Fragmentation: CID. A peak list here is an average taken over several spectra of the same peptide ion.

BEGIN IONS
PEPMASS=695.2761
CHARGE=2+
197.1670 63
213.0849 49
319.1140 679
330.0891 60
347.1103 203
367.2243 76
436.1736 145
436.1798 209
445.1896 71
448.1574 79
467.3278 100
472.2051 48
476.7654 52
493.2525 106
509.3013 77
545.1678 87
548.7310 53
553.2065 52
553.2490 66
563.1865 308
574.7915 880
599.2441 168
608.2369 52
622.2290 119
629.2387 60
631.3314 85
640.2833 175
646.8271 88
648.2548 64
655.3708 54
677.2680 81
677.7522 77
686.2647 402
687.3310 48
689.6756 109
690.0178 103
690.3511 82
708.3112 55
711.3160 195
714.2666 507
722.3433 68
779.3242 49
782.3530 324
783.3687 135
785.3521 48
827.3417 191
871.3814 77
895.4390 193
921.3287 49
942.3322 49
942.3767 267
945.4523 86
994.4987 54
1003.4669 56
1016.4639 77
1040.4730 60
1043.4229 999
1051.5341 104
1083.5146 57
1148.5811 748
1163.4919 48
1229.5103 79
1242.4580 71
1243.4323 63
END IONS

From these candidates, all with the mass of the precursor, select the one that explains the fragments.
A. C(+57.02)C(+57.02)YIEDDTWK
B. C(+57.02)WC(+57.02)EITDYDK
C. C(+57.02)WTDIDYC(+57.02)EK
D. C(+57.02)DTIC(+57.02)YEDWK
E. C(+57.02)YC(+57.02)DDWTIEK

Answer: C
Ion matches (b and y): 2 for A, 4 for B, 11 for C, 3 for D and 2 for E.

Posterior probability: 99%
Peak assignments: 436.18 (y3+) | 599.24 (y4+) | 714.27 (y5+) | 827.34 (y6+) | 942.38 (y7+) | 1043.42 (y8+) | 1229.51 (y9+) | 347.11 (b2+) | 448.16 (b3+) | 563.19 (b4+) | 1243.43 (b9+) | 545.17 (b4-H2O+) | 319.11 (a2+) | 686.26 (precursor-H2O++) | 445.19 (internal TDID)